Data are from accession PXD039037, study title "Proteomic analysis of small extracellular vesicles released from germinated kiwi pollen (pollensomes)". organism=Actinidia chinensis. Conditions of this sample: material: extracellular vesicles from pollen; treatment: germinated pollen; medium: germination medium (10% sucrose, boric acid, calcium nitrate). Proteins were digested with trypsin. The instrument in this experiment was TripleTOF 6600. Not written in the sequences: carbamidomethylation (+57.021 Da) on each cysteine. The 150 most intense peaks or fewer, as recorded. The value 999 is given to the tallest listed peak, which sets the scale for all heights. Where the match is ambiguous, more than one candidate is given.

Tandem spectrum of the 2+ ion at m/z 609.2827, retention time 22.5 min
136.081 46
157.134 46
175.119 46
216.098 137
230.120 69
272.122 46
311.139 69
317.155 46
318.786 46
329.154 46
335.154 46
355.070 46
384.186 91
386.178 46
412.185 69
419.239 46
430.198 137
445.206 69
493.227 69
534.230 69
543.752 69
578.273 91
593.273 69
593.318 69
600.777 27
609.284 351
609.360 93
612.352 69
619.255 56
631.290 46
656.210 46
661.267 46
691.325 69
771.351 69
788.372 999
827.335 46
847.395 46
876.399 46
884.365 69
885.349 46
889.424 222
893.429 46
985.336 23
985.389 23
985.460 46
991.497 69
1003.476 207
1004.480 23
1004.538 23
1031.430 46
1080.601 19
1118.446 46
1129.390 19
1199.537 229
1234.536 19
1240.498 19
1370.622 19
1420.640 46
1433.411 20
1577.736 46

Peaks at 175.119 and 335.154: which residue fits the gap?
Peak-to-peak difference 160.035; matches cysteine (C) with carbamidomethylation, residue mass 160.031.

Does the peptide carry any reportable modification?
Yes, it has acetylation on the N-terminus.

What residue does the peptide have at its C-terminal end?
Arginine, symbol R.

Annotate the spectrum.
y1 at 175.119 | y2 at 335.154 | y5 at 691.325 | y6 at 788.372 | y7 at 889.424 | y7++ at 445.206 | y8 at 1003.476 | b3 at 329.154 | b4 at 430.198 | y6-NH3 at 771.351 | y6-NH3++ at 386.178 | y8-H2O at 985.460 | y8-H2O++ at 493.227 | y9-H2O++ at 543.752 | b3-H2O at 311.139 | b4-H2O at 412.185 | parent-NH3++ at 600.777 | parent++ at 609.284 | internal TN at 216.098 | y8 M+1 at 1004.480

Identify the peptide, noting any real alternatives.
{"(ac)-ATNTPNLECR": "confident"}

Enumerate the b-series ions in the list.
b3 and b4.